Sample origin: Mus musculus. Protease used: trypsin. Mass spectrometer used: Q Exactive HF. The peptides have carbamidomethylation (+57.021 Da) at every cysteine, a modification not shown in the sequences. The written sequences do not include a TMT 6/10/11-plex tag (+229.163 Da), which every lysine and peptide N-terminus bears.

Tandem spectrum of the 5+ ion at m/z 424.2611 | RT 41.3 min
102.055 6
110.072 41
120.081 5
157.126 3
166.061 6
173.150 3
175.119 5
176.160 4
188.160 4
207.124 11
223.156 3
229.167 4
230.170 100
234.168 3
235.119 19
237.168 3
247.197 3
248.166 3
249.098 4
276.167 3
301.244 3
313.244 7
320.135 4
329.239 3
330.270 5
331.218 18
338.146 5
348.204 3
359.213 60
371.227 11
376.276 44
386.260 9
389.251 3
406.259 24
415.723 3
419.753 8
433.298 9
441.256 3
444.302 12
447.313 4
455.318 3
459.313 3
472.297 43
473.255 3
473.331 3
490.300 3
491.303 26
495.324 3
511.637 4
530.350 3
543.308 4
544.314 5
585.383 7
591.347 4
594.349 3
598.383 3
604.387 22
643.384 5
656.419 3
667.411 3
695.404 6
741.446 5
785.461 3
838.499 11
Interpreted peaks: 376.276: y1, 491.303: y2, 604.387: y3, 741.446: y4, 371.227: y4 2+, 838.499: y5, 419.753: y5 2+, 598.383: y6 2+, 511.637: y9 3+, 359.213: b1, 472.297: b2, 585.383: b3, 656.419: b4, 785.461: b5, 331.218: a1, 444.302: a2, 207.124: int. PH-CO, 235.119: int. PH, 320.135: int. AEH-H2O, 338.146: int. AEH, 348.204: int. PHI, 455.318: int. KP, 495.324: int. HK, 695.404: int. AEHK, 102.055: imm E, 110.072: imm H, 230.170: cleaved tag
Leading candidate: ELIAEHKPHIDK - very high
Calculated mass: 2116.2613 Da
Precursor error: +3.7 ppm
Share of listed intensity explained: 74%
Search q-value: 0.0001
Source protein: Dystonin (Dst, Q91ZU6)